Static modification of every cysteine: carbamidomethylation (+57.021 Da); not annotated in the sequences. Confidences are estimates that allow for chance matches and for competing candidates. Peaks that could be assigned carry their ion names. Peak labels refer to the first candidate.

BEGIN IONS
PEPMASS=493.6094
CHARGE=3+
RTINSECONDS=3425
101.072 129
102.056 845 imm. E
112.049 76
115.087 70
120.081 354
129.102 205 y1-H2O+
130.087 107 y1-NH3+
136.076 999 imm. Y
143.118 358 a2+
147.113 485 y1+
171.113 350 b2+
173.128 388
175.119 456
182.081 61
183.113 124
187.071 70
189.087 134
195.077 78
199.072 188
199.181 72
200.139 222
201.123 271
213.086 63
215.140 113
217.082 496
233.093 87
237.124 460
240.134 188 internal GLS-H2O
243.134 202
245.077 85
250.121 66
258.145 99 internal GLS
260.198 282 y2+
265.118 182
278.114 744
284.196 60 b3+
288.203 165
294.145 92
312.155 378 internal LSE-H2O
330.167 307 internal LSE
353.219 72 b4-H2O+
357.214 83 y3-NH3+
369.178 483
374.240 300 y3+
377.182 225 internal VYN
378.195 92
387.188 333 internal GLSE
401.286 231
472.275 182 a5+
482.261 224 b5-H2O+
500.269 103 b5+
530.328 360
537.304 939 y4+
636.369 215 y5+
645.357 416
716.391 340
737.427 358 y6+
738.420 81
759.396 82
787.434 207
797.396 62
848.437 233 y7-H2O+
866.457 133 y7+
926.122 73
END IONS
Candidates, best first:
#1 IGLSEIETVYNIK (prob. 0.99)
PTMs: none
Elemental formula: C67H111N15O22
Error: +2.4 ppm
Matched intensity: 51%
Cleavages seen: 10 of 12
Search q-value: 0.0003
Residues the ladder does not order: I1-G2, S4-E5
Further peaks fit a co-eluting peptide: TYLESVAADELLR, 3+, precursor 493.93. Ions: 175.119 = y1+ | 265.118 = b2+ | 288.203 = y2+ | 401.286 = y3+ | 530.328 = y4+ | 645.357 = y5+ | 716.391 = y6+ | 787.434 = y7+

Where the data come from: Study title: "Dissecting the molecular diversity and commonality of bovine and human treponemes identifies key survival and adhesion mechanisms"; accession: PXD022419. Protease: trypsin. The measurements were made on Q Exactive.